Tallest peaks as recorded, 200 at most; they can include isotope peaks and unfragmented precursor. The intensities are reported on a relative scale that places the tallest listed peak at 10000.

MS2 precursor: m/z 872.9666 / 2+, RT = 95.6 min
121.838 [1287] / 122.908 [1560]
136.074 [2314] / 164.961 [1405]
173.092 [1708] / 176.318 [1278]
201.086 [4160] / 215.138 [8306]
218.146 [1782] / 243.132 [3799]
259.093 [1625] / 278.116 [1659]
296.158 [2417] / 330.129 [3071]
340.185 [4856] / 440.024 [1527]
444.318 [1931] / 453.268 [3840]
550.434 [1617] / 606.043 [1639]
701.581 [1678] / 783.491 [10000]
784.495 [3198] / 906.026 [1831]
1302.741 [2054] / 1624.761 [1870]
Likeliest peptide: EIAEEYNIPLELLAK, highly likely
Calculated monoisotopic mass: 1743.9295 Da
Precursor error: -6.2 ppm
Explained intensity: 76%
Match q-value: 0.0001
Protein: Putative Transcription factor IscR (NITMOv2_4318, A0A0K2GIK0)
Position in protein: 36-50
Taxon: Nitrospira moscoviensis
Assignments: 136.074 (imm(Y)), 173.092 (int AE-CO), 201.086 (int AE), 215.138 (a2+), 218.146 (y2+), 243.132 (b2+), 259.093 (int EE), 296.158 (b3-H2O+), 330.129 (int AEE), 340.185 (int PLE), 444.318 (y4+), 453.268 (int IPLE), 783.491 (y7+), 784.495 (y7+ isotope), 1302.741 (y11+)

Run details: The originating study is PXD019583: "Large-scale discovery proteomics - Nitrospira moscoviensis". Sample: Nitrospira moscoviensis. Protein digestion was performed with trypsin. The mass spectrometer used for acquisition was Q Exactive.